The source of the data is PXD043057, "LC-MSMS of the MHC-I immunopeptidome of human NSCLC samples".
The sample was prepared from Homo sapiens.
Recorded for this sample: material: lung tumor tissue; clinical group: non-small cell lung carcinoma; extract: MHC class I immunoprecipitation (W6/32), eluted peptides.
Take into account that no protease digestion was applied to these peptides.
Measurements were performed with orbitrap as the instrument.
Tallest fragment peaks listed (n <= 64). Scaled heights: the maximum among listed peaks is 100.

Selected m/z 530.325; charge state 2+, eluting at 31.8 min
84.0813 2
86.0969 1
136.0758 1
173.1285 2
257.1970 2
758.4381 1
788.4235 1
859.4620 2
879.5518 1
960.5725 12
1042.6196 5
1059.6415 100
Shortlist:
1. YPRKGRIAV (confidence 60%)
Observed mass: 1058.635 Da
Explained peaks: 1059.6415 -> prec, 84.0813 -> Imm-K-NH3, 879.5518 -> y8-NH3, 86.0969 -> Imm-L/I, 136.0758 -> Imm-Y, 758.4381 -> b6